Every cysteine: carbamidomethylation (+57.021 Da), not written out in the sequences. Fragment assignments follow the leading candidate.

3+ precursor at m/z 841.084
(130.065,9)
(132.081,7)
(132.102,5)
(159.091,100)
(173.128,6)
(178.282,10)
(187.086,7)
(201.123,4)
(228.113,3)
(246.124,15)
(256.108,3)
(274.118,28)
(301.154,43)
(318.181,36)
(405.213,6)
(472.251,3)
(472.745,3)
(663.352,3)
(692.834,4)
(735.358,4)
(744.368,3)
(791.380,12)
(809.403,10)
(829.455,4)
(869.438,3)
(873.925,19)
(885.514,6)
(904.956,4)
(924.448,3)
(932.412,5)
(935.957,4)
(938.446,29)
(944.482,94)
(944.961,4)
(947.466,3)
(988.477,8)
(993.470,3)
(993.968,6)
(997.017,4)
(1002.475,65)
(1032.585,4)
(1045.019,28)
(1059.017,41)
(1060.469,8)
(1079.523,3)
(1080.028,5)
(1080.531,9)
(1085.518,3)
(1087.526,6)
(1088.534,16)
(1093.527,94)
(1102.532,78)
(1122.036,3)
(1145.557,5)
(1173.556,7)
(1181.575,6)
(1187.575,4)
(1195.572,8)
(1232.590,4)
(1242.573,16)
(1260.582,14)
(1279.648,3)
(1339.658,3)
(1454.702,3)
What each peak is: 132.102 y1, 318.181 y2, 405.213 y3, 201.123 b2, 472.251 b4, 829.455 b7, 944.482 b8, 472.745 b8++, 663.352 b11++, 809.403 b13++, 873.925 b14++, 938.446 b15++, 1002.475 b16++, 1059.017 b17++, 1102.532 b18++, 1195.572 b19++, 228.113 b4-NH3++, 993.470 b16-H2O++, 993.968 b16-NH3++, 1093.527 b18-H2O++, 173.128 a2, 246.124 int SW-CO, 256.108 int SW-H2O, 274.118 int SW, 159.091 imm W
Plausible peptides:
  SIDRPFIDPQRYEEEQLSWL, 99%
Mods: none
Molecular formula: C114H169N29O36
Intensity explained: 69%
Bonds covered: 12 of 19
Protein: Vacuolar protein sorting-associated protein 18 homolog (VPS18, Q9P253)
Order taken from the database: S1-I2, D3-R4, P5-I7, P9-R11, Y12-E13

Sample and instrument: Sample source (organism): Homo sapiens. The sample: strain: U2OS; material: cells; genotype: overexpression of TMEM55B-GFP; extract: GFP immunoprecipitation, gel bands. The digesting enzyme was trypsin. MS/MS on Orbitrap Fusion Lumos, fragmentation by HCD.